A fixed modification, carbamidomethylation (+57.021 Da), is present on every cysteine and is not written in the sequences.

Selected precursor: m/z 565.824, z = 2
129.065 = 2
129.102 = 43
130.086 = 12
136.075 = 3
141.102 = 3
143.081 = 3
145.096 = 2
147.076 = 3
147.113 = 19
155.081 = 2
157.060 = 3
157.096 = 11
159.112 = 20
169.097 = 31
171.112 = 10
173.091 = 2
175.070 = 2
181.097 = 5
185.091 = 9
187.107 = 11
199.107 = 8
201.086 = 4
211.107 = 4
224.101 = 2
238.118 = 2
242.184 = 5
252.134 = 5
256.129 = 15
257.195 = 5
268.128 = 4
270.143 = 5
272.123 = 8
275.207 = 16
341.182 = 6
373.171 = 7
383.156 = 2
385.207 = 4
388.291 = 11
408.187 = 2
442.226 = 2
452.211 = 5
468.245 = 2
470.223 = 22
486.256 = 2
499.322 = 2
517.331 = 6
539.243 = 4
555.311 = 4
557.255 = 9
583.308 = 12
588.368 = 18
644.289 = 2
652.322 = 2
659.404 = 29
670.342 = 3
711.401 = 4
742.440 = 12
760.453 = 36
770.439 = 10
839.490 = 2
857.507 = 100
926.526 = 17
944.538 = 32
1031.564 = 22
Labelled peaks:
y1 +K	147.113
y2 +K	275.207
y3 +I	388.291
y4 +E	517.331
y5 +A	588.368
y6 +A	659.404
y7 +T	760.453
y8 +P	857.507
y9 +S	944.538
y10 +S	1031.564
b2 +VS	187.107
y1-H2O	129.102
y1-NH3	130.086
y2-H2O	257.195
y4-H2O	499.322
y7-H2O	742.440
y8-H2O	839.490
y9-H2O	926.526
b2-H2O	169.097
b3-H2O	256.129
a2	159.112
int. AA	143.081
int. TA-CO	145.096
int. SS-CO	147.076
int. TA-H2O	155.081
int. SS-H2O	157.060
int. SP-CO	157.096
int. PT-CO	171.112
int. TA	173.091
int. SS	175.070
int. PT-H2O	181.097
int. SP	185.091
int. PT	199.107
int. AE	201.086
int. IK	242.184
int. PTA-H2O	252.134
int. PTA	270.143
int. SSP	272.123
int. PTAA	341.182
int. SSPT	373.171
int. AAEI	385.207
int. PTAAE	470.223
int. PTAAEI	583.308
Peptide call: VSSPTAAEIKK, probability 99%
Chemical formula: C49H87N13O17
Explained intensity: 89%
Bond coverage: 10 of 10
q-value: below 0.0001
Protein match: Lipoprotein (HMPREF9195_00857, A0AA87NMN1)
Protein positions: 130-140
Precursor neutral mass: 1129.633 Da

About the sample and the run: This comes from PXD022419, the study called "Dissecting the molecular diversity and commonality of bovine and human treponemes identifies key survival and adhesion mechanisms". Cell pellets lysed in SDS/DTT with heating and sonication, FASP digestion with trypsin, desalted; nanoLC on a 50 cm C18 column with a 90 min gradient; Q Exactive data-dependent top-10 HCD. Sample details: material: cell pellet. Digest: trypsin. Spectra were acquired on Q Exactive.